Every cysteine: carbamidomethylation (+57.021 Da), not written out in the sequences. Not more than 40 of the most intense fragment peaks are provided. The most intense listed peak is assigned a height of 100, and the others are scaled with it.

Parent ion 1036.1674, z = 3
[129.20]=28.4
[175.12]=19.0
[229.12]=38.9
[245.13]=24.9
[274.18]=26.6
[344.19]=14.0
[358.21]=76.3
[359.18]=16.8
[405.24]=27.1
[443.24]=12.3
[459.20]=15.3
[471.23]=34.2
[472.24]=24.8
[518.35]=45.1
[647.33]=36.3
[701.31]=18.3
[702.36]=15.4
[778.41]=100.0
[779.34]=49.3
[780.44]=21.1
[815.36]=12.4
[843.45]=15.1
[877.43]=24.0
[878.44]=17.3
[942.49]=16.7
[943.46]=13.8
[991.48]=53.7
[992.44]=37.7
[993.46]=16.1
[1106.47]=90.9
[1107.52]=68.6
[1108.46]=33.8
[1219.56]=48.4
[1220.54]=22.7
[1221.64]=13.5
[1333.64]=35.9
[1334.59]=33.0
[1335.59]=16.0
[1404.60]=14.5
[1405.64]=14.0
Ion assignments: 175.12 y1 | 229.12 b2 | 274.18 y2 | 358.21 b3 | 359.18 b3 iso1 | 405.24 y3 | 443.24 a4 | 471.23 b4 | 518.35 y4 | 647.33 y5 | 778.41 y6 | 779.34 y6 iso1 | 843.45 b7 | 877.43 y7 | 878.44 y7 iso1 | 942.49 b8 | 991.48 y8 | 992.44 y8 iso1 | 1106.47 y9 | 1107.52 y9 iso1 | 1219.56 y10 | 1220.54 y10 iso1 | 1333.64 y11 | 1334.59 y11 iso1 | 1404.60 y12 | 1405.64 y12 iso1
Ranked matches:
- LDELKPFVDNQNSDSANLDNVMELMVR [very high, 99%]
Calculated monoisotopic mass: 3105.4747 Da
Precursor mass error: +1.8 ppm
Backbone bonds with an ion: 17 of 26
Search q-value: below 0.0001
Taxon: Trichodesmium erythraeum

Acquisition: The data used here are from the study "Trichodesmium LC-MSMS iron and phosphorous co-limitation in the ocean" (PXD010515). The sample was sourced from Trichodesmium erythraeum IMS101. Conditions of this sample: strain: IMS101. Enzyme: trypsin. Acquisition instrument: Orbitrap Fusion. Fragments were measured at unit resolution, so match them within 0.5 m/z.